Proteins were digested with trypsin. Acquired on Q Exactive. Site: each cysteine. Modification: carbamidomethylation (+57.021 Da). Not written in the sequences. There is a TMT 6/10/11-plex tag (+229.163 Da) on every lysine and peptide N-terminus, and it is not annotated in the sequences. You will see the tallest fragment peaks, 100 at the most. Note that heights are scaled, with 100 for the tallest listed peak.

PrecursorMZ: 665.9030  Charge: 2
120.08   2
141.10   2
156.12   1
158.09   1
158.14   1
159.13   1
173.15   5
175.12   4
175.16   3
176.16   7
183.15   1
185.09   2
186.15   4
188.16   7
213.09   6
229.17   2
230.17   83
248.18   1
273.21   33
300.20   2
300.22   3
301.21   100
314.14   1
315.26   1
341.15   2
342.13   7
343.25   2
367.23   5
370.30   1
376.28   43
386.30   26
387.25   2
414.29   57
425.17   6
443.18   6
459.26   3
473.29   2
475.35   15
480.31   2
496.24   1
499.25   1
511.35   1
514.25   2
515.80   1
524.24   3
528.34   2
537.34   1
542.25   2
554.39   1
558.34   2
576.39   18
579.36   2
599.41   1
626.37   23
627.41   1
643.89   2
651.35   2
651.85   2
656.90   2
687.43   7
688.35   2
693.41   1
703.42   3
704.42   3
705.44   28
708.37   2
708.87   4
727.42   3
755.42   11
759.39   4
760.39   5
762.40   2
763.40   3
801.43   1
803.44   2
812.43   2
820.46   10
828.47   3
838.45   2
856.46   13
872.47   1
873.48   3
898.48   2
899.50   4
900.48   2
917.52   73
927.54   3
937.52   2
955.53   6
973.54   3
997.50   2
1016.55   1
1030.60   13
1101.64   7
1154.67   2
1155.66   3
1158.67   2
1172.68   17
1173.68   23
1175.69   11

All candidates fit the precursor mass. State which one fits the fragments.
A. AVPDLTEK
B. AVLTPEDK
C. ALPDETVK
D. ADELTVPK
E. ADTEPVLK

C; ALPDETVK.

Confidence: confident
Fragment annotation: int(PD-28) at 185.09, int(PD) at 213.09, tag ion at 230.17, a1 at 273.21, b1 at 301.21, int(PDE) at 342.13, y1 at 376.28, a2 at 386.30, b2 at 414.29, int(PDET) at 443.18, y6^2 at 459.26, y2 at 475.35, b3 at 511.35, y7^2 at 515.80, int(PDETV) at 542.25, y3 at 576.39, b4 at 626.37, precursor-18^2 at 656.90, y4-18 at 687.43, y4 at 705.44, a5 at 727.42, b5 at 755.42, y5-17 at 803.44, y5 at 820.46, a6 at 828.47, b6-18 at 838.45, b6 at 856.46, y6-18 at 899.50, y6-17 at 900.48, y6 at 917.52, a7 at 927.54, b7-18 at 937.52, b7 at 955.53, y7 at 1030.60